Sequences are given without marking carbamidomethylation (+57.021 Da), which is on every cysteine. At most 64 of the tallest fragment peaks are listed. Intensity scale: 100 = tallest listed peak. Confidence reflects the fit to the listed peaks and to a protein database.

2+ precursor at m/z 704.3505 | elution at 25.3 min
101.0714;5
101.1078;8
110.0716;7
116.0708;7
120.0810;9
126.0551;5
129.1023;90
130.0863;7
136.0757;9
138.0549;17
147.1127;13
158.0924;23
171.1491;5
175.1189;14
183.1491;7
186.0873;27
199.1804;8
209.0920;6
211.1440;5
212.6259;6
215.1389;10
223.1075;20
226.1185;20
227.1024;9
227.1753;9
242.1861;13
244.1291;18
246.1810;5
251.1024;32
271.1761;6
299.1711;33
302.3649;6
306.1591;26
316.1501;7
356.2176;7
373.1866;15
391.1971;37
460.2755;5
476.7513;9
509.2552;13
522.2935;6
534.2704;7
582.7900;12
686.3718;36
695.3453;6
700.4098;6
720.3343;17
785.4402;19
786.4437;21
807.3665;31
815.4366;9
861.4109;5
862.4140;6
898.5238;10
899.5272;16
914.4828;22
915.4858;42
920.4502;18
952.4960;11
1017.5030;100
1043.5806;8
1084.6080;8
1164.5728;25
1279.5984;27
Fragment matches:
- y1 +R, 175.1189
- y2 +M, 306.1591
- y4 +VE, 534.2704
- y6 +GE, 720.3343
- y7 +S, 807.3665
- y8 +L, 920.4502
- y9 +P, 1017.5030
- y9^2+, 509.2552
- y10 +F, 1164.5728
- y10^2+, 582.7900
- y11 +D, 1279.5984
- b2 +KD, 244.1291
- b3 +F, 391.1971
- y1-NH3, 158.0924
- b2-H2O, 226.1185
- b2-NH3, 227.1024
- b3-H2O, 373.1866
- a1, 101.1078
- parent-H2O^2+, 695.3453
- PL-CO internal, 183.1491
- PL internal, 211.1440
- imm F, 120.0810
Sequence: KDFPLSGEVEMR, probability 0.99
Modified residues: none | Theoretical neutral mass: 1406.6864 Da | Precursor mass error: +0.0 ppm | Bond coverage: 9 of 11 | Protein match: NADH-quinone oxidoreductase subunit C (nuoC, Q5ZRU0) | Protein positions: 176-187 | Organism: Legionella pneumophila | Residues whose order the peaks leave open: G7-E8, V9-E10

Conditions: The sample was obtained from Legionella pneumophila. enzyme=trypsin. The mass spectrometer used was Q Exactive, with HCD as the fragmentation method.